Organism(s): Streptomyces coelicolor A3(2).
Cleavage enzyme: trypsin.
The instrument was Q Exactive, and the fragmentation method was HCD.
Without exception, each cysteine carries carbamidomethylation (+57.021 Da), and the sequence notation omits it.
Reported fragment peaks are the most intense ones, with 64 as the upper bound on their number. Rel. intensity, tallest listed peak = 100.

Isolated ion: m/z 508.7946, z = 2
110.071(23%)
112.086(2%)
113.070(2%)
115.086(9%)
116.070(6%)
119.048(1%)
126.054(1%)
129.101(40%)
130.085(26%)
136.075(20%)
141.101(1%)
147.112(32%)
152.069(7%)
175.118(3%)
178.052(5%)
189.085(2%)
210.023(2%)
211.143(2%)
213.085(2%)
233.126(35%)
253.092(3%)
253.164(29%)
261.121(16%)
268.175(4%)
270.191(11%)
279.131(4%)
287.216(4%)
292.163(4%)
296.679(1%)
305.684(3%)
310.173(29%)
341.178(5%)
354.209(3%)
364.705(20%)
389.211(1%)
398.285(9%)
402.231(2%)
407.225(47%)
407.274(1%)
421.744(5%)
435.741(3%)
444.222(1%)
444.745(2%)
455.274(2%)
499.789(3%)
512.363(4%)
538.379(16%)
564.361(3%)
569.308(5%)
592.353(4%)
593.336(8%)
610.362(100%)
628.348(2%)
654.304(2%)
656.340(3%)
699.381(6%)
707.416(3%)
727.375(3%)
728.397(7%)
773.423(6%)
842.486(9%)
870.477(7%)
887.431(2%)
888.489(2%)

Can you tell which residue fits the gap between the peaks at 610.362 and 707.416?
It works out to 97.054, which fits proline (P) (residue mass 97.053).

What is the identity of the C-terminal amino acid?
K, that is, lysine.

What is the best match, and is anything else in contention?
LRKPDPYK
Assignment confidence: very strong

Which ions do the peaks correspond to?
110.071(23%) unassigned
112.086(2%) imm R-NH3
113.070(2%) unassigned
115.086(9%) unassigned
116.070(6%) unassigned
119.048(1%) unassigned
126.054(1%) unassigned
129.101(40%) y(1)-H2O+
130.085(26%) y(1)-NH3+
136.075(20%) imm Y
141.101(1%) unassigned
147.112(32%) y(1)+
152.069(7%) unassigned
175.118(3%) unassigned
178.052(5%) unassigned
189.085(2%) unassigned
210.023(2%) unassigned
211.143(2%) unassigned
213.085(2%) internal PD
233.126(35%) internal PY-CO
253.092(3%) unassigned
253.164(29%) b(2)-NH3+
261.121(16%) internal PY
268.175(4%) unassigned
270.191(11%) b(2)+
279.131(4%) unassigned
287.216(4%) unassigned
292.163(4%) y(2)-H2O+
296.679(1%) b(5)-H2O++
305.684(3%) b(5)++
310.173(29%) y(2)+
341.178(5%) internal KPD
354.209(3%) b(6)++
364.705(20%) unassigned
389.211(1%) unassigned
398.285(9%) b(3)+
402.231(2%) unassigned
407.225(47%) y(3)+
407.274(1%) unassigned
421.744(5%) unassigned
435.741(3%) b(7)++
444.222(1%) unassigned
444.745(2%) unassigned
455.274(2%) unassigned
499.789(3%) prec-H2O++
512.363(4%) unassigned
538.379(16%) unassigned
564.361(3%) unassigned
569.308(5%) unassigned
592.353(4%) b(5)-H2O+
593.336(8%) b(5)-NH3+
610.362(100%) b(5)+
628.348(2%) unassigned
654.304(2%) unassigned
656.340(3%) unassigned
699.381(6%) unassigned
707.416(3%) b(6)+
727.375(3%) unassigned
728.397(7%) unassigned
773.423(6%) unassigned
842.486(9%) a(7)+
870.477(7%) b(7)+
887.431(2%) unassigned
888.489(2%) unassigned